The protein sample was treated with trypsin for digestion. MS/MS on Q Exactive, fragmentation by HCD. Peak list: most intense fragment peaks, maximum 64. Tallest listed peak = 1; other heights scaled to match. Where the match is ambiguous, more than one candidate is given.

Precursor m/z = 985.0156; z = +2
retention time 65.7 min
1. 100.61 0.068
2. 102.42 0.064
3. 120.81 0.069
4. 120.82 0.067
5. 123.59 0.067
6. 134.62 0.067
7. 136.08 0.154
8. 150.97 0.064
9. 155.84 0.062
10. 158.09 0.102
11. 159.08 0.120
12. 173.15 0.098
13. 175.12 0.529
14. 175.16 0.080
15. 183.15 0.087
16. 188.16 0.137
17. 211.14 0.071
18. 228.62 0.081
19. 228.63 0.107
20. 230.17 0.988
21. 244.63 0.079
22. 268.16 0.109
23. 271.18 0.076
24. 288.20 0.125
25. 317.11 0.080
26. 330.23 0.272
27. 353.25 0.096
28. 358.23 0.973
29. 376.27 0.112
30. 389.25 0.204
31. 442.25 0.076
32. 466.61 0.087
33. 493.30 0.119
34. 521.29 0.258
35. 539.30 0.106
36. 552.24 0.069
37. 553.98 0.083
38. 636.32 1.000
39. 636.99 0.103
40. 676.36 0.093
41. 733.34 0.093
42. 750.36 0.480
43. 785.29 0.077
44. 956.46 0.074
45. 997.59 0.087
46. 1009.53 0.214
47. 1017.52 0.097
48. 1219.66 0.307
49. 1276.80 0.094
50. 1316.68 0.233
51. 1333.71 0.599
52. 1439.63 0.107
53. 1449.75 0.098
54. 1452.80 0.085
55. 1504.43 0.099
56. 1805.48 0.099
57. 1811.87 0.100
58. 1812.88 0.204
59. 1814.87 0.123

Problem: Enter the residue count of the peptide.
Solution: Residues: 15.

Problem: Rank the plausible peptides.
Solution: (tmt)-QYN(deam)NPIGLYSAETLR (very high)

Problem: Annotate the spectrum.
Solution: 175.12 (y1 +R), 288.20 (y2 +L), 389.25 (y3 +T), 676.36 (y6 +SAE), 1009.53 (y9 +GLY), 1219.66 (y11 +PI), 1333.71 (y12 +N), 358.23 (b1 +(tmt)-Q), 521.29 (b2 +Y), 636.32 (b3 +N(deam)), 750.36 (b4 +N), 1017.52 (b7 +PIG), 158.09 (y1-17), 271.18 (y2-17), 1316.68 (y12-17), 733.34 (b4-17), 330.23 (a1), 493.30 (a2), 159.08 (int. SA), 183.15 (int. PI-28), 211.14 (int. PI), 268.16 (int. PIG), 136.08 (immonium Y), 230.17 (tag ion)